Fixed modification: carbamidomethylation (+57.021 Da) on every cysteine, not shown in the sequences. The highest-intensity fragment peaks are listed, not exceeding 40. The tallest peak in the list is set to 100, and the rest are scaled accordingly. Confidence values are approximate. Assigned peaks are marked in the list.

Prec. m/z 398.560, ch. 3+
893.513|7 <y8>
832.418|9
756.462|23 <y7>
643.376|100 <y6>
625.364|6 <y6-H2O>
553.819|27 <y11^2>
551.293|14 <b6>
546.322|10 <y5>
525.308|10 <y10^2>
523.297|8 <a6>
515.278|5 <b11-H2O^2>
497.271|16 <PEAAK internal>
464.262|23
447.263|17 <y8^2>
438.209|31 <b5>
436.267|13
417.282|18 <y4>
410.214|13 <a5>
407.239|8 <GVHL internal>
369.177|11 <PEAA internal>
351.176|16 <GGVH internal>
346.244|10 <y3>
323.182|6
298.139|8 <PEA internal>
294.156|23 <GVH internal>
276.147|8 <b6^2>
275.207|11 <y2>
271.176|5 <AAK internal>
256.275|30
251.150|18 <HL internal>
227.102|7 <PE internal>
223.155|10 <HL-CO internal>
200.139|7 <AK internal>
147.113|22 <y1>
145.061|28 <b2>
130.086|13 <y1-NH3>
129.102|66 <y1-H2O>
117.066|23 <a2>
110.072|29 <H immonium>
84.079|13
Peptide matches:
1. SGGVHLPEAAKK [secure]
Modified residues: none
Theoretical neutral mass: 1192.6564 Da
Matched intensity: 87%
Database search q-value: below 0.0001

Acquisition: Organism(s): Sordaria macrospora. Recorded for this sample: strain: R19027 (wild type); genotype: wild type; genome: PRJNA391581; material: mycelium; time: 7 days; medium: BMM liquid medium; method: trypsin digestion, pH 8. Digestion was done with trypsin.